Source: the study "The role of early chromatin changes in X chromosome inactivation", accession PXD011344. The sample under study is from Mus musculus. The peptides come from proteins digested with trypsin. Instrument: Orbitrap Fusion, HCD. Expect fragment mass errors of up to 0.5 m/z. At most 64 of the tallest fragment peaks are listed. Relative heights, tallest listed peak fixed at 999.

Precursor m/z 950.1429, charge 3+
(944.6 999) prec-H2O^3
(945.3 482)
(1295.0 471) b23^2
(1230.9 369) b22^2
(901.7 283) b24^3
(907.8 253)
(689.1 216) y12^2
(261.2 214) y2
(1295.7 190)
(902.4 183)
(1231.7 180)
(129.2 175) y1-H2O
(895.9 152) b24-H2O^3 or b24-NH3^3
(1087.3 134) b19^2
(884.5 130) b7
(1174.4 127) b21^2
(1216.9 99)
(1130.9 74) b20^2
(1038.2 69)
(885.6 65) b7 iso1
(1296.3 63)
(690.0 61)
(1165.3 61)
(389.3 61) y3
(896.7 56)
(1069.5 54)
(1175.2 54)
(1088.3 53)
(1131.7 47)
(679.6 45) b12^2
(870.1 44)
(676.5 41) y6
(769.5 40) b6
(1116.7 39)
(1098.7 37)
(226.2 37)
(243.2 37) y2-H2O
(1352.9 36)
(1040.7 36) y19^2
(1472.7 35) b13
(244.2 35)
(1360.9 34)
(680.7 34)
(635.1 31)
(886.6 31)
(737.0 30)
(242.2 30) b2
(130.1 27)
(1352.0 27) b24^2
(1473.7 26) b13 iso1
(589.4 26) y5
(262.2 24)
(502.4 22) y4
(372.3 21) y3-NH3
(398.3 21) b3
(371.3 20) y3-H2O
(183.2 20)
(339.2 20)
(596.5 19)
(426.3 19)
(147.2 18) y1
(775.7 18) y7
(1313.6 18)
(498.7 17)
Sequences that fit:
  LQRELEDATETADAMNREVSSLKNK, probability 99%
Calculated monoisotopic mass: 2847.4032 Da
Intensity explained: 62%
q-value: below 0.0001
Order taken from the database: L1-Q2, E4-E6, A8-A12, A14-E18